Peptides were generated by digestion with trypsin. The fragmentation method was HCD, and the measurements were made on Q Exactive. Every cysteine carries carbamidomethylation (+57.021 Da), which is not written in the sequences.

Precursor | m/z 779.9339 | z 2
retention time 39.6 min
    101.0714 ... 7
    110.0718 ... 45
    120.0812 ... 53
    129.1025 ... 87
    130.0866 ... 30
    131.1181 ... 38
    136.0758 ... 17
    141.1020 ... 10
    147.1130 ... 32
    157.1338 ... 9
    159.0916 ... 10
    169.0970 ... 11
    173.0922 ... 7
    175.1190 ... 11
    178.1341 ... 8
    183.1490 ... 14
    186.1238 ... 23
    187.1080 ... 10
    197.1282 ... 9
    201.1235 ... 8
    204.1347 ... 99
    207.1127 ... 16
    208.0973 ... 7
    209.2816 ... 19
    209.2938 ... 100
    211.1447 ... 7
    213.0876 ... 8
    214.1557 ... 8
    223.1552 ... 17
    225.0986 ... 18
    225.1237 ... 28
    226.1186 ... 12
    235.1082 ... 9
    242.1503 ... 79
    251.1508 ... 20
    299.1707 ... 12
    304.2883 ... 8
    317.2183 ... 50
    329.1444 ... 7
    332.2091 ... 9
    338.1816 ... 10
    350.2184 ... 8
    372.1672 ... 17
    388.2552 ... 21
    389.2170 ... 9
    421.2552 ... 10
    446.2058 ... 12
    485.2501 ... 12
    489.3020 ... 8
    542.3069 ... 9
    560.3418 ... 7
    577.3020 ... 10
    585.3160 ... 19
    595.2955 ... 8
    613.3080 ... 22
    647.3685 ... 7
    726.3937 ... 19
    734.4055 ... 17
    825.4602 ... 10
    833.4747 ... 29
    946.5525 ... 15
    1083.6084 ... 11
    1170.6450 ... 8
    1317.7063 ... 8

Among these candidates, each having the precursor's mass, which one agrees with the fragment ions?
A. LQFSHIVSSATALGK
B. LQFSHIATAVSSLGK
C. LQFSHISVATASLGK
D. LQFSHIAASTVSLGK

Selected: A, LQFSHIVSSATALGK. Matching b and y ions: 19 for A, 13 for B, 14 for C and 13 for D.

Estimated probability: 0.99
Peak identities:
| m/z | ion |
|---|---|
| 147.1130 | y_1 |
| 204.1347 | y_2 |
| 317.2183 | y_3 |
| 388.2552 | y_4 |
| 489.3020 | y_5 |
| 560.3418 | y_6 |
| 647.3685 | y_7 |
| 734.4055 | y_8 |
| 833.4747 | y_9 |
| 946.5525 | y_10 |
| 1083.6084 | y_11 |
| 542.3069 | y_11++ |
| 1170.6450 | y_12 |
| 1317.7063 | y_13 |
| 242.1503 | b_2 |
| 389.2170 | b_3 |
| 613.3080 | b_5 |
| 726.3937 | b_6 |
| 825.4602 | b_7 |
| 129.1025 | y_1-H2O |
| 130.0866 | y_1-NH3 |
| 186.1238 | y_2-H2O |
| 187.1080 | y_2-NH3 |
| 225.1237 | b_2-NH3 |
| 595.2955 | b_5-H2O |
| 577.3020 | b_11-H2O++ |
| 214.1557 | a_2 |
| 585.3160 | a_5 |
| 173.0922 | internal AT |
| 207.1127 | internal FS-CO |
| 223.1552 | internal HI-CO |
| 225.0986 | internal SH |
| 235.1082 | internal FS |
| 251.1508 | internal HI |
| 338.1816 | internal SHI |
| 350.2184 | internal HIV |
| 372.1672 | internal FSH |
| 485.2501 | internal FSHI |
| 101.0714 | Imm-Q |
| 110.0718 | Imm-H |
| 120.0812 | Imm-F |